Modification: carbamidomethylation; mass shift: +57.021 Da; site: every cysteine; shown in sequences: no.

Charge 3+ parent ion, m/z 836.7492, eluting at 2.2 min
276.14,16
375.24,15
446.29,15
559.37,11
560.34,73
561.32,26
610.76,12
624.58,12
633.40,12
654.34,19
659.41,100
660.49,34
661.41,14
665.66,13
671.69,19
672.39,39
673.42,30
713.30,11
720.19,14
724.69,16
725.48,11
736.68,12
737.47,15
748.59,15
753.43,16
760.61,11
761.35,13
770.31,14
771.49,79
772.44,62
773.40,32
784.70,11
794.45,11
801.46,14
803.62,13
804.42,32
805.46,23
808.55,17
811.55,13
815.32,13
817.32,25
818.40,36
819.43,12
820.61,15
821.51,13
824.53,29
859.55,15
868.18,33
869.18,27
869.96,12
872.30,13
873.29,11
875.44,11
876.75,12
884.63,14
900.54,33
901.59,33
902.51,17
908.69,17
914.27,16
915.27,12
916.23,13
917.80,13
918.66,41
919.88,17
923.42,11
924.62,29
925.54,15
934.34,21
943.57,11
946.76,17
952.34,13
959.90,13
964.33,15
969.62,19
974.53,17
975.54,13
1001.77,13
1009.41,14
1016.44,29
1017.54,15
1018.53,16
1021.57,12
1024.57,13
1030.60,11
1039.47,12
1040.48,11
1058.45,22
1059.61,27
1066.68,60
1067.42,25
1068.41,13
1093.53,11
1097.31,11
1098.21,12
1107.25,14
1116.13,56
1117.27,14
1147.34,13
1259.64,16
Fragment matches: 659.41 is y_6, 771.49 is b_8, 560.34 is y_5, 672.39 is b_7, 660.49 is y_6 isotope, 900.54 is b_9, 561.32 is y_5 isotope, 654.34 is b_7-H2O, 276.14 is y_2, 753.43 is b_8-H2O, 375.24 is y_3, 446.29 is y_4, 761.35 is y_14 2+, 1030.60 is a_11, 559.37 is b_6, 1097.31 is y_21 2+
Candidate sequences:
1) VDTGSVLVESAGETM[Dioxidation]NNIVNAVTR (prob. 0.80)
2) something unlisted (prob. 0.20)
Observed mass: 2507.226 Da

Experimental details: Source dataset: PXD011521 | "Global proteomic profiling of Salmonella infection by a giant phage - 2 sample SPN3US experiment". Proteins were proteolysed with trypsin. The experiment used LTQ Orbitrap Velos as its mass spectrometer. Fragment masses are of low resolution, good to about 0.5 m/z.